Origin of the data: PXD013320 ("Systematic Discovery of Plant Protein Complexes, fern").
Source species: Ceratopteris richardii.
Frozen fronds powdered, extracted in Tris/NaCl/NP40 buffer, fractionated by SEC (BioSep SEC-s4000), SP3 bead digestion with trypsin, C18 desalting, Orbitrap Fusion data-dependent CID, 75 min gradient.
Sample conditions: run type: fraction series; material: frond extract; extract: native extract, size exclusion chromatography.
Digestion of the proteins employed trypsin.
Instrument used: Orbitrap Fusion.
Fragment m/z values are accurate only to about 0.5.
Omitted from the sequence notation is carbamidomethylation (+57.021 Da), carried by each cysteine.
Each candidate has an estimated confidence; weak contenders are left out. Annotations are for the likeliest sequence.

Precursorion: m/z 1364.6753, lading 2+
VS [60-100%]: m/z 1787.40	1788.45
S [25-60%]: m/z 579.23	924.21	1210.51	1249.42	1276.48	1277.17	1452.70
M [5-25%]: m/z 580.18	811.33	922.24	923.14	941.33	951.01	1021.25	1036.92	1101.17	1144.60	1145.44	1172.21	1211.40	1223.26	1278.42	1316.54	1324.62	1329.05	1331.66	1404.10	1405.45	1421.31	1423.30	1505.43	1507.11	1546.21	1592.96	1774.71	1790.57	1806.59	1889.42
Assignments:
579.23: y(5)
922.24: y(8)
1021.25: y(9)
1276.48: y(12)
1505.43: y(14)
1787.40: y(17)
951.01: y(18)²⁺
1101.17: y(21)²⁺
1144.60: y(22)²⁺
941.33: b(10)
1223.26: b(13)
1324.62: b(14)
1452.70: b(15)
1806.59: b(19)
811.33: b(9)-NH3
924.21: b(10)-NH3
923.14: y(8) iso1
1788.45: y(17) iso1
Peptide call: GGQVVSEGNLPGQTKPSAVVEDPDGYK (90%)
PTMs: none
Formula: C117H186N32O43
Precursor error: +0.3 ppm
Explained intensity: 54%
Bond coverage: 10 of 26
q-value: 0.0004
Observed mass: 2727.336 Da